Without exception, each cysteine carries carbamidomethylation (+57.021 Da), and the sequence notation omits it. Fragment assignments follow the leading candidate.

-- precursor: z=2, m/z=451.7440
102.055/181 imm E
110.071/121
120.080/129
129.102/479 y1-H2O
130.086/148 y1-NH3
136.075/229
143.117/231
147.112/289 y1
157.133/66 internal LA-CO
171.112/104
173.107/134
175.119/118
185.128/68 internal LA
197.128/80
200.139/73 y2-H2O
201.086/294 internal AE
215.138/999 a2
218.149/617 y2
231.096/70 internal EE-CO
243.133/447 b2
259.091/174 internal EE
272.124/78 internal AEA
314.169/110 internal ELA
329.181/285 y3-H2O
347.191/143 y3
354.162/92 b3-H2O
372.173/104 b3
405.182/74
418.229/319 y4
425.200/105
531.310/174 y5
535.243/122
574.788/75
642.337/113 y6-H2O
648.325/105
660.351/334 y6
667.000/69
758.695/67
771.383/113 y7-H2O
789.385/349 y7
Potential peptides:
1) IEELAEAK: confident, 99%
Modifications: none | Calculated mass: 901.4757 Da | Precursor mass error: -2.5 ppm | Cleavages seen: 7 of 7 | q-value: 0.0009 | Order not fixed by the main ion series: none

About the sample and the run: For digestion, trypsin was used. Peptides were fragmented with HCD and the spectra were recorded on Q Exactive.